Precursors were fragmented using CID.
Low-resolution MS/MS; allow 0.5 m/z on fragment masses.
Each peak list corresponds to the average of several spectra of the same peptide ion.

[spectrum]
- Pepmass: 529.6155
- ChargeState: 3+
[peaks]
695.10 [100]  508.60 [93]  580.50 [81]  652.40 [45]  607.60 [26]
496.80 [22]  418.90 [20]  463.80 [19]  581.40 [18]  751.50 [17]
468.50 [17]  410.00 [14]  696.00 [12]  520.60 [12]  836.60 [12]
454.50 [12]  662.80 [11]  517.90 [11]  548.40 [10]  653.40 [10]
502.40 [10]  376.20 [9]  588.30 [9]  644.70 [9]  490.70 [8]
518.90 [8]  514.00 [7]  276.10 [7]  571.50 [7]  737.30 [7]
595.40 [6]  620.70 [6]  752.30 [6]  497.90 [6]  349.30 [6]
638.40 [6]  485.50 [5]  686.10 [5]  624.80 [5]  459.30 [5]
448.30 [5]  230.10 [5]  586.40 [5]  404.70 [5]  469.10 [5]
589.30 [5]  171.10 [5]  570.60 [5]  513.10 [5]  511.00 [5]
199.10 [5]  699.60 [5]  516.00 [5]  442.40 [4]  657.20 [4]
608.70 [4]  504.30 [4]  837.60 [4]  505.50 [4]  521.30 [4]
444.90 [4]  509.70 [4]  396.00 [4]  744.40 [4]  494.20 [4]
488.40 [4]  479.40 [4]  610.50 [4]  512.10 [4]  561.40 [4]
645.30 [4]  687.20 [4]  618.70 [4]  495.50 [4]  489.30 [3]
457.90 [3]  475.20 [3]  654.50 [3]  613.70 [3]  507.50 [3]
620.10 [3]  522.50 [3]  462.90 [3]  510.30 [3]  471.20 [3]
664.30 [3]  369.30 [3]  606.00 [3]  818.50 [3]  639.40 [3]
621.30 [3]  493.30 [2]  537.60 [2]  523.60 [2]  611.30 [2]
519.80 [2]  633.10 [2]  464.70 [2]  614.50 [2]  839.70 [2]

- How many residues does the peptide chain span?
  15 residues in total.

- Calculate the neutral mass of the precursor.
  Computed: 1585.825 Da. Method: (m/z − 1.00728) × 3.

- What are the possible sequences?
  VVTKPSSHVGM[Oxidation]VSSR (almost certain, 99%)

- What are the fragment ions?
  695.10 = y13^2, 580.50 = y11^2, 652.40 = y6, 496.80 = b10^2 or y14^3, 418.90 = b8^2, 463.80 = y13^3, 751.50 = y7, 468.50 = b9^2, 410.00 = b8-18^2, 836.60 = b8, 653.40 = y6 M+1, 376.20 = y7^2, 644.70 = y12^2, 349.30 = y3, 448.30 = y4, 837.60 = b8 M+1

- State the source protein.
  InaD-like protein (Patj, F1MAD2), residues 1032 to 1046.

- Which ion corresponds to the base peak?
  Ion: y13^2. m/z: 695.10. Corresponds to the last 13 residues (TKPSSHVGMVSSR), charge 2+.

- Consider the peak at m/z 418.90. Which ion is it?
  m/z 418.90 is assigned as b8^2, that is, the first 8 residues (VVTKPSSH), charge 2+.